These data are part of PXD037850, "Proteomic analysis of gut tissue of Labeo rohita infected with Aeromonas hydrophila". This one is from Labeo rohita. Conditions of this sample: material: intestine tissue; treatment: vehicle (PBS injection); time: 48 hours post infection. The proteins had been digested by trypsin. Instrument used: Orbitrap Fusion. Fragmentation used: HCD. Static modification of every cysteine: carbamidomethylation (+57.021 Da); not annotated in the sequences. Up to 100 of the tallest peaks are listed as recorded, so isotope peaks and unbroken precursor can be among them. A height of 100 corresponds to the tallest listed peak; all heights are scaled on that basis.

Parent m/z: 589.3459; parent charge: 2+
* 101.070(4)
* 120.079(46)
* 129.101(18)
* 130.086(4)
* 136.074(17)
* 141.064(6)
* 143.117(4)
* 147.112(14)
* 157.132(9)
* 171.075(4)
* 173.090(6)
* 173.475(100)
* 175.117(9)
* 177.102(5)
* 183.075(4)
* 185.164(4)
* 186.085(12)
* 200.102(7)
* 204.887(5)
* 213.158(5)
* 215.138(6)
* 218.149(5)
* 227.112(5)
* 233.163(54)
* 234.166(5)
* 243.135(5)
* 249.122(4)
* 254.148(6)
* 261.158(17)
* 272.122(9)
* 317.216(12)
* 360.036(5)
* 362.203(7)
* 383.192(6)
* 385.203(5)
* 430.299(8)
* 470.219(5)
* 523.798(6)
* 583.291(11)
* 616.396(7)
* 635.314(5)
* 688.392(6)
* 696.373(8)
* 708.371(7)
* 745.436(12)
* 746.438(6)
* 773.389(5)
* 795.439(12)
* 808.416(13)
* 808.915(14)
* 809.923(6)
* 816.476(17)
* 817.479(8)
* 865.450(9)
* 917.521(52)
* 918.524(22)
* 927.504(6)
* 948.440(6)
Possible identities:
* LFTAESVIGLK | almost certain, 99%
Mods: none | Elemental formula: C55H92N12O16 | Calculated mass: 1176.6754 Da | Precursor error: +1.5 ppm | Bond coverage: 7 of 10 | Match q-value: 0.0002 | Organism: Labeo rohita | Measured neutral mass: 1176.677 Da
What each peak is: 233.163 -> a2, 917.521 -> y9, 120.079 -> imm. F, 918.524 -> y9 M+1, 129.101 -> y1-H2O, 261.158 -> b2, 816.476 -> y8, 147.112 -> y1, 745.436 -> y7, 317.216 -> y3, 817.479 -> y8 M+1, 430.299 -> y4, 616.396 -> y6, 362.203 -> b3, 746.438 -> y7 M+1, 173.090 -> int(TA), 523.798 -> y10-H2O++, 234.166 -> a2 M+1, 213.158 -> int(VI), 185.164 -> int(VI-CO), 249.122 -> int(FT), 130.086 -> y1-NH3